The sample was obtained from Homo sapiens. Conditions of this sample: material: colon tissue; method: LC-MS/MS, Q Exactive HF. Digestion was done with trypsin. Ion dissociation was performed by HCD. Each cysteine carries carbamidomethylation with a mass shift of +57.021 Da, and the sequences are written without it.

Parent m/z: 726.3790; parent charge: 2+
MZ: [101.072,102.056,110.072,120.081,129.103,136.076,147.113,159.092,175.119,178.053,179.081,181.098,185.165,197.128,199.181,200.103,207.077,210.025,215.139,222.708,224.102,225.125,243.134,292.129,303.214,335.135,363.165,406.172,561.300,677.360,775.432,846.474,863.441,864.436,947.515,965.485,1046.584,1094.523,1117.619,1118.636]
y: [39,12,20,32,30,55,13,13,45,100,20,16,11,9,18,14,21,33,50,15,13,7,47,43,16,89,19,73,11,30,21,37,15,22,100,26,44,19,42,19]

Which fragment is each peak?
101.072: immonium Q, 102.056: immonium E, 136.076: immonium Y, 175.119: y1+, 179.081: a1+, 197.128: int. TL-H2O, 200.103: int. QA, 207.077: b1+, 215.139: int. TL, 225.125: int. LE-H2O, 243.134: int. LE, 303.214: y2+, 335.135: b2+, 406.172: b3+, 561.300: y4+, 775.432: y6+, 846.474: y7+, 947.515: y8+, 1046.584: y9+, 1117.619: y10+

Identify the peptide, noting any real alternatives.
#1 [Carbamyl]-YQAVTATLEEKR | 0.99